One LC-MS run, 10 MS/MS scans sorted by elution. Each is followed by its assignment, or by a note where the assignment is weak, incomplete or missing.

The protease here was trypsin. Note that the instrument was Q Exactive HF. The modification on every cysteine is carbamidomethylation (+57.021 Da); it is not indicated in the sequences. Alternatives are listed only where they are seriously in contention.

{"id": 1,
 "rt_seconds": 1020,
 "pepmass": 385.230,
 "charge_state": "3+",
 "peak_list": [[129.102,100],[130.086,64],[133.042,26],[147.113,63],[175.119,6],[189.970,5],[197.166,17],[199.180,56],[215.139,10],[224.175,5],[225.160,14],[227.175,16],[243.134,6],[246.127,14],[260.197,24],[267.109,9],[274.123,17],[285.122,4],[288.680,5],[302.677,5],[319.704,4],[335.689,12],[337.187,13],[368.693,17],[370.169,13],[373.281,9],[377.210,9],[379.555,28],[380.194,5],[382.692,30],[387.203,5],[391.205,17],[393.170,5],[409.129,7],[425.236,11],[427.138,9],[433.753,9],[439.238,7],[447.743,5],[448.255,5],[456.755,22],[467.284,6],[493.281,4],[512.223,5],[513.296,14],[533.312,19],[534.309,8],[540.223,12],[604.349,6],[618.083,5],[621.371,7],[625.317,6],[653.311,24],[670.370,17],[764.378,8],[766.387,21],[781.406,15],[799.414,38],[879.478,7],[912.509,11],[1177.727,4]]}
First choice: KLIEHCLIK
Match confidence: 99%
Not ruled out: n/a
Fragment matches: 129.10 is y1-H2O; 130.09 is y1-NH3; 133.04 is Imm-C(cam); 147.11 is y1; 199.18 is internal LI-CO; 215.14 is internal IE-CO; 224.18 is b2-H2O; 225.16 is b2-NH3; 227.18 is internal LI; 243.13 is internal IE; 246.13 is internal CL-CO; 260.20 is y2; 267.11 is internal EH; 274.12 is internal CL; 302.68 is b5-NH3²⁺; 335.69 is y5²⁺; 373.28 is y3; 379.56 is prec-NH3³⁺; 380.19 is internal IEH; 382.69 is b6-NH3²⁺; 387.20 is internal CLI; 391.21 is b6²⁺; 409.13 is internal EHC-H2O; 427.14 is internal EHC; 439.24 is b7-NH3²⁺; 447.74 is b7²⁺; 456.76 is y7²⁺; 467.28 is b4-NH3; 513.30 is y8²⁺; 533.31 is y4; 540.22 is internal IEHC; 604.35 is b5-NH3; 621.37 is b5; 670.37 is y5; 764.38 is b6-NH3; 781.41 is b6; 799.41 is y6

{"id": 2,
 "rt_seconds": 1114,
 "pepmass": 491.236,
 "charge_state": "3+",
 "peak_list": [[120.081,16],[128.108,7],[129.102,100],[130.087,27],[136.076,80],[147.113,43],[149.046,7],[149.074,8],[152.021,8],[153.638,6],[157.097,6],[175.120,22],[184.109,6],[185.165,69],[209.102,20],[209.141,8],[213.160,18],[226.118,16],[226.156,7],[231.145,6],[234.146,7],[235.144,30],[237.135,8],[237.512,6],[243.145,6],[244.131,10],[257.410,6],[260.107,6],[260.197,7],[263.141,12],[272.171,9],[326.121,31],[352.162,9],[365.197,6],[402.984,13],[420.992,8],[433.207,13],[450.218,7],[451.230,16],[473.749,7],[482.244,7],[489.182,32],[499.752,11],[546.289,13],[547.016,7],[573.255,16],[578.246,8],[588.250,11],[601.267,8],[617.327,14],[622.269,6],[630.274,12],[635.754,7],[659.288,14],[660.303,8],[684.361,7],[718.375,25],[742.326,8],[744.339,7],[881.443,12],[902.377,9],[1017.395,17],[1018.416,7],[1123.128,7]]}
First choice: not identified

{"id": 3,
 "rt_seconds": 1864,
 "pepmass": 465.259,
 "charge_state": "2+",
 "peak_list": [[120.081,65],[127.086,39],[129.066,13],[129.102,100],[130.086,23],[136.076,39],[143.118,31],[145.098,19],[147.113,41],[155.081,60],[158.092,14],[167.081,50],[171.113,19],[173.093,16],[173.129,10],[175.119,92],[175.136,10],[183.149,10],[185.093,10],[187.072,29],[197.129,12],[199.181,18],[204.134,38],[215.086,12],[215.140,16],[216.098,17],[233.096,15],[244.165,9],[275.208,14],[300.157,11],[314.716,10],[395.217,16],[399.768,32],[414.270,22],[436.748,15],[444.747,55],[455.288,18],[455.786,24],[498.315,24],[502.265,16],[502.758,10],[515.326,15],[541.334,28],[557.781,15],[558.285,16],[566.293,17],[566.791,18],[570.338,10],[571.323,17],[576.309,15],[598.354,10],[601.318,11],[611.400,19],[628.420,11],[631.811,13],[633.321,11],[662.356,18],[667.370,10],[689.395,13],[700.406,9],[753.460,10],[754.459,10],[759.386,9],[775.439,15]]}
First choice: GPLM[+15.9949]TPIGK
Match confidence: 99%
Not ruled out: n/a
Fragment matches: 127.09 is a2; 129.10 is y1-H2O; 130.09 is y1-NH3; 147.11 is y1; 155.08 is b2; 204.13 is y2; 414.27 is y4; 436.75 is y8²⁺; 598.35 is y6-CH4SO; 662.36 is y6; 775.44 is y7

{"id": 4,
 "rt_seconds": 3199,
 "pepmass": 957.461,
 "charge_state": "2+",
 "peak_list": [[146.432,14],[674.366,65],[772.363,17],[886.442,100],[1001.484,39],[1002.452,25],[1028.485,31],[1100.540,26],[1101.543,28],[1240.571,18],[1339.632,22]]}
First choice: GGVASGFTHVDPDAPYPAR
Match confidence: 60%
Not ruled out: other [40%]
Fragment matches: 674.37 is y6; 772.36 is y7-NH3; 886.44 is y8; 1001.48 is y9; 1028.49 is b11; 1100.54 is y10; 1101.54 is y10 isotope; 1240.57 is b13

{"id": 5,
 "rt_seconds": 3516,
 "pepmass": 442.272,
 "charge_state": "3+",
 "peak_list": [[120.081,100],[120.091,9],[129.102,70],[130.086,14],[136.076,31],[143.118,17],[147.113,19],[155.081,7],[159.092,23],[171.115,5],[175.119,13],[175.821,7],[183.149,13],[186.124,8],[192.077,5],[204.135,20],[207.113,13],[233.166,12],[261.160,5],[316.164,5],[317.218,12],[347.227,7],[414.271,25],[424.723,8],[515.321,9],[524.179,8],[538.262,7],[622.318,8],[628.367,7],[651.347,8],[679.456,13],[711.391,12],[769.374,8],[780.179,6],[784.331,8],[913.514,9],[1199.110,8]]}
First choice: IGLKGPLMTPIGK
Match confidence: 99%
Not ruled out: n/a
Fragment matches: 129.10 is y1-H2O; 130.09 is y1-NH3; 143.12 is a2; 147.11 is y1; 171.12 is b2; 186.12 is y2-H2O; 204.14 is y2; 317.22 is y3; 414.27 is y4; 515.32 is y5; 679.46 is b7; 913.51 is y9

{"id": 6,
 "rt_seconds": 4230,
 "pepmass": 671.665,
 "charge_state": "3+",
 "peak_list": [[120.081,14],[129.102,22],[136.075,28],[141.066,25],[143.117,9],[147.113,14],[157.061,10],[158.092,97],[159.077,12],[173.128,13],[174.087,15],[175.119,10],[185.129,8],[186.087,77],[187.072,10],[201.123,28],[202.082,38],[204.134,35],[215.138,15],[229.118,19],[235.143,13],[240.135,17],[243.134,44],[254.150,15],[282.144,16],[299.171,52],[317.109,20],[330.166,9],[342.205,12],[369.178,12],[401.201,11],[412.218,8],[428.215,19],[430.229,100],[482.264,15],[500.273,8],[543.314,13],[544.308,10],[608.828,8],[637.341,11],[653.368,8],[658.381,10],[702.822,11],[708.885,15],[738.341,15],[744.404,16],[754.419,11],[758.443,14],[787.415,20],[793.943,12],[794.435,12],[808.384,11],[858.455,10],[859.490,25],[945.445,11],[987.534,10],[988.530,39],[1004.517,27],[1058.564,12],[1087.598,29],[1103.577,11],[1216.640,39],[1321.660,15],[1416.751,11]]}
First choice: NSDIYVSMVSYTHQVAAK
Match confidence: 90%
Not ruled out: n/a
Fragment matches: 129.10 is y1-H2O; 136.08 is Imm-Y; 147.11 is y1; 174.09 is a2; 201.12 is y2-NH3; 202.08 is b2; 317.11 is b3; 653.37 is y6; 754.42 is y7; 1004.52 is y9; 1103.58 is y10; 1321.66 is y12

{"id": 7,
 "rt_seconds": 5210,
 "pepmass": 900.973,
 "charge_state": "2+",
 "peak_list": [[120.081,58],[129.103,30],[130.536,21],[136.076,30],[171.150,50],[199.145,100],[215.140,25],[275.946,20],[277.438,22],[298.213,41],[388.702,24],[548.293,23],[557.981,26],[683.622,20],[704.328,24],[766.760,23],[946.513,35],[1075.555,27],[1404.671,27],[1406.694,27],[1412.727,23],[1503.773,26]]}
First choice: VVVVDDVEAVEVCGALK
Match confidence: 90%
Not ruled out: n/a
Fragment matches: 129.10 is y1-H2O; 171.15 is a2; 199.15 is b2; 298.21 is b3; 548.29 is y5; 946.51 is y9; 1075.56 is y10; 1404.67 is y13; 1503.77 is y14

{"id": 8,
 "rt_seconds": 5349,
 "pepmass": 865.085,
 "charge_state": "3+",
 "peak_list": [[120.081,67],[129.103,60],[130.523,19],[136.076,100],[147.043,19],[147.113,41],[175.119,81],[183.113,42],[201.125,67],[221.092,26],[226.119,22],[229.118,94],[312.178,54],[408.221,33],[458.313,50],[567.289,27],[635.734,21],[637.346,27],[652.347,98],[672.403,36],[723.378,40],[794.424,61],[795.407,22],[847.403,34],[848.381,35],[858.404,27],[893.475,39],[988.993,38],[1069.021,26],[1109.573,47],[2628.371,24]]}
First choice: LDAGTCFVNTYNKTDVAAPFGGFK
Match confidence: 90%
Not ruled out: n/a
Fragment matches: 120.08 is Imm-F; 129.10 is y1-H2O; 136.08 is Imm-Y; 147.11 is y1; 201.13 is a2; 229.12 is b2; 408.22 is y4; 652.35 is y6; 723.38 is y7; 794.42 is y8; 893.48 is y9; 1109.57 is y11

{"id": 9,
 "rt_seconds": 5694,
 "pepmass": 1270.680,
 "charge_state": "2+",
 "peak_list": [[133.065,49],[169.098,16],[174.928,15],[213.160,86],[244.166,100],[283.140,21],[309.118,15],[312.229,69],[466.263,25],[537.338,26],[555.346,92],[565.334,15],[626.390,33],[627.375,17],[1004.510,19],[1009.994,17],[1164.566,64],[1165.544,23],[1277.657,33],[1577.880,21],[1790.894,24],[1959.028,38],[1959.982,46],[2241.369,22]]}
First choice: VLVVGNPANTNALICSQYAPTIPK
Match confidence: 90%
Not ruled out: n/a
Fragment matches: 169.10 is internal PA; 213.16 is b2; 244.17 is y2; 283.14 is internal NPA; 312.23 is b3; 537.34 is y5-H2O; 555.35 is y5; 565.33 is b6-NH3; 626.39 is y6; 1164.57 is y10; 1277.66 is y11; 1790.89 is y16; 1959.03 is y18

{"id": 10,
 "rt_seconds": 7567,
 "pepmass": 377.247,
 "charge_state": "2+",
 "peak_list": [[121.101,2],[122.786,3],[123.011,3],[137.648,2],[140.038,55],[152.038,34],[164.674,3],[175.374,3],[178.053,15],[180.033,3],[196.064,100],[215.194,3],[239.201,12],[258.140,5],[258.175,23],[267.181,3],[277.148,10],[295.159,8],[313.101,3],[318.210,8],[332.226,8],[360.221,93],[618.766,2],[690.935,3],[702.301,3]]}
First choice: unassigned